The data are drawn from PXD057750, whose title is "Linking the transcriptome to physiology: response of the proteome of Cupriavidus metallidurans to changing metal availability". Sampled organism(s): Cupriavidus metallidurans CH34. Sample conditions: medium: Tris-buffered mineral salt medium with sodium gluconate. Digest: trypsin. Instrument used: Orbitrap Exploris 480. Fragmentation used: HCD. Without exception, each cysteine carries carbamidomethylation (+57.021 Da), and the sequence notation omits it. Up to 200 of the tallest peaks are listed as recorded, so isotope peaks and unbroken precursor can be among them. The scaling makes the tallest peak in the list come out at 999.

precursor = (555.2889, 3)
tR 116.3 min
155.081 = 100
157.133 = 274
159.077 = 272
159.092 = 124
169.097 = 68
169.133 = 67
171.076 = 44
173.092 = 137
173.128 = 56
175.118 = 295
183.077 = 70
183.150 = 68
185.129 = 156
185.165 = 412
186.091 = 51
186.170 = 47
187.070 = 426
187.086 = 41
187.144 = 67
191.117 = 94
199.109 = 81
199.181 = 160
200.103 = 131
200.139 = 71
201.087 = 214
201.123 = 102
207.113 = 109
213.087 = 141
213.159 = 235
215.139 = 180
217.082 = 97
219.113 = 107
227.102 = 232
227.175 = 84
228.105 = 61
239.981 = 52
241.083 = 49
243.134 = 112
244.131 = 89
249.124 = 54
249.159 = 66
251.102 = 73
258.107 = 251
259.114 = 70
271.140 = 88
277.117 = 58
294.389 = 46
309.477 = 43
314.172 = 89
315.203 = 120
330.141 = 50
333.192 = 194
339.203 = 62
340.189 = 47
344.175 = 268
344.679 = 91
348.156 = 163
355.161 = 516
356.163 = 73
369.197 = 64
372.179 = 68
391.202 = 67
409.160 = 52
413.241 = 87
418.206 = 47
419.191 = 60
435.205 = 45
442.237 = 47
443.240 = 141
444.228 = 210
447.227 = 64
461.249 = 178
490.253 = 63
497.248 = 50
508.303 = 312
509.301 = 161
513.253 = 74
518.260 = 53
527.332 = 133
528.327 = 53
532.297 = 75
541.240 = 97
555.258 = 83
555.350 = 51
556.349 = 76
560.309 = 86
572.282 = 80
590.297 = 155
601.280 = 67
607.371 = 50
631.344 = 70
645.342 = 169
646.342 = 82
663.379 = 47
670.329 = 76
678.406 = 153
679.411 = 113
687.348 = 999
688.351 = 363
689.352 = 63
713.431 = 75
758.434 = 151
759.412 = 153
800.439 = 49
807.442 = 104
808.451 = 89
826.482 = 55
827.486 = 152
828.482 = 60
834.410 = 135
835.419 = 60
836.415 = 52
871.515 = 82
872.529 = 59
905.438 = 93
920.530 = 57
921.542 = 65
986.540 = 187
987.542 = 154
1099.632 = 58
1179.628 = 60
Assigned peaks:
333.192 → y(2) +WK
461.249 → y(3) +Q
590.297 → y(4) +E
687.348 → y(5) +P
344.175 → y(5)²⁺
834.410 → y(6) +F
905.438 → y(7) +A
213.159 → b(2) +VL
413.241 → b(4) +AE
560.309 → b(5) +F
631.344 → b(6) +A
759.412 → b(7) +Q
443.240 → y(3)-H2O
444.228 → y(3)-NH3
572.282 → y(4)-H2O
670.329 → y(5)-NH3
185.165 → a(2)
271.140 → int AQA
314.172 → int LAE
348.156 → int AEF
355.161 → int PEQ
418.206 → int FAQA
419.191 → int AEFA
541.240 → int PEQW
159.092 → immonium W
186.170 → a(2)+i
344.679 → y(5)²⁺+i
356.163 → int PEQ+i
688.351 → y(5)+i
689.352 → y(5)+2i
835.419 → y(6)+i
836.415 → y(6)+2i
Likeliest peptide: VLAEFAQAFPEQWK
Probability: 0.99
Mods: none
Molecular formula: C80H114N18O21
Calculated mass: 1662.8406 Da
Precursor neutral mass: 1662.845 Da
Order not shown by the fragments: V1-L2, A3-E4, W13-K14
Likely co-fragmented peptide: DAALIEELEAVPHVR [z=3] - y(1) 175.118, b(2) 187.070, b(3) 258.107, y(5) 607.371, y(6) 678.406, y(7) 807.442, y(8) 920.530